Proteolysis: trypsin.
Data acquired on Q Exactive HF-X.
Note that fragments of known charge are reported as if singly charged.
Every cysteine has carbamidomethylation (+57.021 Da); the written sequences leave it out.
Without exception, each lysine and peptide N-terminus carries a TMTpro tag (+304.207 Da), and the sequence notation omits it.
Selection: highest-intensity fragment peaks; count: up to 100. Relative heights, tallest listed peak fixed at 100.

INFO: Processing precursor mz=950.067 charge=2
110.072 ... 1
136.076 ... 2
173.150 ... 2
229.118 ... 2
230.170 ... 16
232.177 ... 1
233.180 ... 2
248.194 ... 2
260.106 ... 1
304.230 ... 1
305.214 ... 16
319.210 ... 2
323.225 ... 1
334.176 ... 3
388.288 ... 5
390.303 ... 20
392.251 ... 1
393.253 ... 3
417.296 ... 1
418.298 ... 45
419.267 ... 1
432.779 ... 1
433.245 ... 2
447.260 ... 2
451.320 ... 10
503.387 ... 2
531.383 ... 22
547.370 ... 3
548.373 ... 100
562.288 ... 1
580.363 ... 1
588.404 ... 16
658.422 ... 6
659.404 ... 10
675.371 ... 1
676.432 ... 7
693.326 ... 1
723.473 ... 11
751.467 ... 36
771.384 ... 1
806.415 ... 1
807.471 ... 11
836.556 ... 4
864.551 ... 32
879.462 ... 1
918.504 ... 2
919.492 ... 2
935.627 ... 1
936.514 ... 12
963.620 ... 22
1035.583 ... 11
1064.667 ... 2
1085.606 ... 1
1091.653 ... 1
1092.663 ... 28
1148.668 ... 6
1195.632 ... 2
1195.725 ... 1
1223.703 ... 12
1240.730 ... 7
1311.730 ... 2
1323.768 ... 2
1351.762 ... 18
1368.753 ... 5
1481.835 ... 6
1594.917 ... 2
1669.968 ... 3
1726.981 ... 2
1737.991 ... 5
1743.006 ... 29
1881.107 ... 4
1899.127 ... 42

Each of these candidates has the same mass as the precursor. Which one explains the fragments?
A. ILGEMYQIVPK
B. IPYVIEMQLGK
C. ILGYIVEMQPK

Answer C: ILGYIVEMQPK. Counting the matched b and y ions gives 9 for A, 3 for B and 19 for C.

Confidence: near certain, 99%
Explained peaks:
548.37	y2
418.30	b1
1899.13	prec
751.47	b4
864.55	b5
1092.66	b7
963.62	b6
531.38	b2
390.30	a1
1351.76	b9
305.21	whole tag
588.40	b3
1223.70	b8
936.51	y5
807.47	y4
723.47	a4
1035.58	y6
451.32	y1
659.40	y3-NH3
676.43	y3
1481.84	y10
658.42	y3-H2O
1148.67	y7
1368.75	y9
836.56	a5
334.18	internal LGY
136.08	immonium Y
918.50	y5-H2O
1323.77	a9
1311.73	y8
919.49	y5-NH3
447.26	internal LGYI
433.25	internal GYIV
229.12	internal VE
503.39	a2
1064.67	a7
260.11	internal MQ
935.63	a6